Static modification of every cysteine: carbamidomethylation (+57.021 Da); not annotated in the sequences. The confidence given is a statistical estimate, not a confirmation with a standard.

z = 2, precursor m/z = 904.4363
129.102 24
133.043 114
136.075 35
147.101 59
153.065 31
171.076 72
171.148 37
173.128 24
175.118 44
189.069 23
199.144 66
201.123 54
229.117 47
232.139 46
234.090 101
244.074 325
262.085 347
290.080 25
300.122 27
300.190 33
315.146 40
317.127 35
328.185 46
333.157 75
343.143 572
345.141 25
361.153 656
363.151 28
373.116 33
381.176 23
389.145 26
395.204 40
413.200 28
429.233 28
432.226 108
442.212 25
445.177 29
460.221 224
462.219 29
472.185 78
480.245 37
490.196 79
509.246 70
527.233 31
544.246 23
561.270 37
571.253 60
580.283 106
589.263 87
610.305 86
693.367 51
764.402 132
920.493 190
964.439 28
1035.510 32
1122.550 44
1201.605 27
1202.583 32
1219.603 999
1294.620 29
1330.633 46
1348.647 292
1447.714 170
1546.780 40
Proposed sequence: CTVVEPSDGVALANYGR
How sure: 99%
Mods: only the fixed ones; Calculated mass: 1806.8570 Da; Mass error: +0.6 ppm; Precursor neutral mass: 1806.858 Da; Order not shown by the fragments: C1-T2, G9-V10
Fragment assignments: y12 1219.603, b3 361.153, b3-18 343.143, b2 262.085, b2-18 244.074, y13 1348.647, b4 460.221, y9 920.493, y14 1447.714, y7 764.402, a1 133.043, a4 432.226, y5 580.283, a2 234.090, b5 589.263, y12^2 610.305, a3 333.157, y4 509.246, int. VV 199.144, b5-18 571.253, int. TV 201.123, y6 693.367, int. VE 229.117, y13-18 1330.633, int. VVE 328.185, y2 232.139, y1 175.118, y11 1122.550, y3 395.204, y15 1546.780, int. VV-28 171.148, a5 561.270, immonium Y 136.075, int. TVV 300.190, y12-17 1202.583, y10 1035.510, int. TVVE 429.233, int. VEPS 413.200, b4-18 442.212, int. TV-28 173.128

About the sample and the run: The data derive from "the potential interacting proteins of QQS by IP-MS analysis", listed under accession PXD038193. The sample derives from Arabidopsis thaliana. Experimental condition: material: anthers; time: flower stage 12-15; genotype: QQS overexpression (35S:QQS-GFP); extract: anti-GFP immunoprecipitation. The proteins underwent trypsin digestion. The measurements used LTQ as the mass spectrometer and HCD for fragmentation.